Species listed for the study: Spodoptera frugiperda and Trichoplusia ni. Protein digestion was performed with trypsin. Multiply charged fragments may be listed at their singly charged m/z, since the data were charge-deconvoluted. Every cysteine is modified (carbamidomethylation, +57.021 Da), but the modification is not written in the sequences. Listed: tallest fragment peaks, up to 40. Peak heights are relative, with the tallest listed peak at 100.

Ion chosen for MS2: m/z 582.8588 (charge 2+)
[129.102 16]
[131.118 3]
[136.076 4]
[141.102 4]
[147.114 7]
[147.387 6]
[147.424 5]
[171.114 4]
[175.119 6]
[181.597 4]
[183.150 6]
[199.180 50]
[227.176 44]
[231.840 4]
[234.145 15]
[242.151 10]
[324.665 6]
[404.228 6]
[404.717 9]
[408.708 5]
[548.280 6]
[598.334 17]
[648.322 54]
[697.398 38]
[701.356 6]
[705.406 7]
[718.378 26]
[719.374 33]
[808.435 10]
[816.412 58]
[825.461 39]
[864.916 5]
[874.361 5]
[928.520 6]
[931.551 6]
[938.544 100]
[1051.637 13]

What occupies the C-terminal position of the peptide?
K, that is, lysine.

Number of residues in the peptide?
10 amino acid residues.

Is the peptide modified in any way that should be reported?
No, there is none to report.

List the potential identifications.
LLLQVQHVSK (confidence 99%)

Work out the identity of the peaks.
938.544 [y8], 199.180 [a2], 227.176 [b2], 825.461 [y7], 697.398 [y6], 598.334 [y5], 129.102 [y1-H2O], 234.145 [y2], 1051.637 [y9], 242.151 [int. LQ], 808.435 [y7-NH3], 404.717 [y7-NH3^2], 147.114 [y1], 404.228 [y7-H2O^2]

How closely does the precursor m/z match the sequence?
Theory gives m/z 582.8586; the error is then +0.3 ppm.